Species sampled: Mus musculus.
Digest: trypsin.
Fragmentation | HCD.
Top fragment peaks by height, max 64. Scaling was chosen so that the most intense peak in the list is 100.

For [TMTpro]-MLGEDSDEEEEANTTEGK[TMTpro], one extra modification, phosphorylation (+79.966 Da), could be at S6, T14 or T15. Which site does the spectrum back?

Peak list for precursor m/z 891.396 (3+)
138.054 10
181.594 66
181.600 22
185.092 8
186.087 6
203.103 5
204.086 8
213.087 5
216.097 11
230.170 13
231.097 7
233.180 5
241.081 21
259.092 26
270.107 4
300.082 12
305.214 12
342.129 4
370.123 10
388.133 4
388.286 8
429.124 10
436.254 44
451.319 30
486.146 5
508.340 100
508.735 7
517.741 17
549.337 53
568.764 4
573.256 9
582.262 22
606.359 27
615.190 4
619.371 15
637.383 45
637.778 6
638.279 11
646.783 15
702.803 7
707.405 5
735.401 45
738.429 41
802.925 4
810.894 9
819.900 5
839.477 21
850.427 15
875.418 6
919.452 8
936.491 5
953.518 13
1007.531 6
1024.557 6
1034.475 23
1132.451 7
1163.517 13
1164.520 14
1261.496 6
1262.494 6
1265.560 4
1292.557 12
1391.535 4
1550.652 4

y5 at 839.477, y6 at 953.518 and b7 at 1132.451: consistent with S6, not with T14. y4 at 738.429, y5 at 839.477 and y6 at 953.518 can be matched with the modification on S6, but not with it on T15. The site turns out to be S6: [TMTpro]-MLGEDS[Phospho]DEEEEANTTEGK[TMTpro].

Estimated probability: 0.99
What each peak is: 508.340 [y2], 549.337 [b2], 637.383 [y3], 735.401 [b4], 436.254 [b1], 738.429 [y4], 451.319 [y1], 606.359 [b3], 259.092 [int. EE], 1034.475 [b7-H3PO4], 241.081 [int. EE-H2O], 839.477 [y5], 850.427 [b5], 619.371 [y3-H2O], 1164.520 [b8-H3PO4 isotope], 953.518 [y6], 1163.517 [b8-H3PO4], 1292.557 [b9-H3PO4], 305.214 [intact tag], 216.097 [int. NT], 370.123 [int. EEE-H2O], 919.452 [b6-H3PO4], 185.092 [int. TT-H2O], 1132.451 [b7], 231.097 [int. TE], 1024.557 [y7], 1262.494 [b8 isotope], 1007.531 [y7-NH3], 186.087 [int. AN], 1261.496 [b8], 936.491 [y6-NH3], 707.405 [a4], 213.087 [int. TE-H2O], 203.103 [int. TT], 388.133 [int. EEE], 1550.652 [b11-H3PO4]